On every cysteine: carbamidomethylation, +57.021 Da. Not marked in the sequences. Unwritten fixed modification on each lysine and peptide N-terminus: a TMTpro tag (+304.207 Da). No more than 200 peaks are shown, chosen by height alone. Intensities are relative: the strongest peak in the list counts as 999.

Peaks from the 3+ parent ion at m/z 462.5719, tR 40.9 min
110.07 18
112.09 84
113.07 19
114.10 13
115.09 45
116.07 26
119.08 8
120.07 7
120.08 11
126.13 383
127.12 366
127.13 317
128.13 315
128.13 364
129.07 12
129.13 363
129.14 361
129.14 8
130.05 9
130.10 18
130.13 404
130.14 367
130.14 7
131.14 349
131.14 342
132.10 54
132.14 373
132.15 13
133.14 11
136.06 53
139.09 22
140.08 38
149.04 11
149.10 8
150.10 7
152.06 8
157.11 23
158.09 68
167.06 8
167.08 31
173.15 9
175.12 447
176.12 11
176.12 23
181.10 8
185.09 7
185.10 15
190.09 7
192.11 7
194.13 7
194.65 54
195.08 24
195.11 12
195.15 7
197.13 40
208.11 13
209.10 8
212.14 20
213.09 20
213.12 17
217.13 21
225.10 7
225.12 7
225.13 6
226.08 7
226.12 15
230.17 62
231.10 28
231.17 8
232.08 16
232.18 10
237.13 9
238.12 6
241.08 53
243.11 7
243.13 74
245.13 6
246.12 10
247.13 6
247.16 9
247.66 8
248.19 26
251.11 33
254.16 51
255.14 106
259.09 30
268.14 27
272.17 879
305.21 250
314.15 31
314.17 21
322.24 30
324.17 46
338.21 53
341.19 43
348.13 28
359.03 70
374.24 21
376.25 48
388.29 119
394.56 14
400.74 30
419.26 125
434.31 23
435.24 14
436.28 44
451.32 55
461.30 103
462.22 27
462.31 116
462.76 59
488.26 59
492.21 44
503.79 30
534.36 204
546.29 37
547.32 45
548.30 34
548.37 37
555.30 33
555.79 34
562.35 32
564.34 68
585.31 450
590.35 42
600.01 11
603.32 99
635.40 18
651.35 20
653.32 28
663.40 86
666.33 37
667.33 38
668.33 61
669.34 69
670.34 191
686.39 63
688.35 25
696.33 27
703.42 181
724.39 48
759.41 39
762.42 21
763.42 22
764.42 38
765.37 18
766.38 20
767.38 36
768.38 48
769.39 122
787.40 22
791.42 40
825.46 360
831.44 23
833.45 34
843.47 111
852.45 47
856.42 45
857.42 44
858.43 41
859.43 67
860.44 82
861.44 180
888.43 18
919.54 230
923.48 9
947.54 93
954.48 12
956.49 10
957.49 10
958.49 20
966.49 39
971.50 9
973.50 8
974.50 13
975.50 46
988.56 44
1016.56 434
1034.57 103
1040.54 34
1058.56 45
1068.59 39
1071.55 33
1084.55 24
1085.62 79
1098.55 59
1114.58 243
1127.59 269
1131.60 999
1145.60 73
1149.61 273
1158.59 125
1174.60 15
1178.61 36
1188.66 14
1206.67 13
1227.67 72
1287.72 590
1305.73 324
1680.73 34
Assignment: NQRPFS[Phospho]PR
ID confidence: 99%
Competing matches: none found
Observed mass: 1384.694 Da
Stretches of unproven order: none
Fragment annotation:
imm R-17	112.09
imm F	120.08
reporter	126.13
reporter	127.12
reporter	127.13
reporter	128.13
reporter	128.13
reporter	129.13
reporter	129.14
reporter	129.14
reporter	130.13
reporter	130.14
reporter	130.14
reporter	131.14
reporter	131.14
reporter	132.14
reporter	132.15
reporter	133.14
y1-18	157.11
y1-17	158.09
y1	175.12
y1+i	176.12
y2-18	254.16
y2-17	255.14
y2	272.17
intact tag	305.21
y3-98	341.19
b4^2	400.74
b1	419.26
y7-98^2	435.24
y4-98	488.26
b2	547.32
y5-98	585.31
b3-17	686.39
b3	703.42
a5	919.54
b5	947.54
b6-98	1016.56

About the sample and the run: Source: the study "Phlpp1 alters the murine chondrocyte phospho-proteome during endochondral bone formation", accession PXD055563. Sample from Mus musculus. Conditions of this sample: material: chondrocytes; extract: phosphopeptide enriched (Fe-NTA); fraction: 07. The enzyme used for digestion was trypsin. For these measurements the instrument was Orbitrap Fusion Lumos.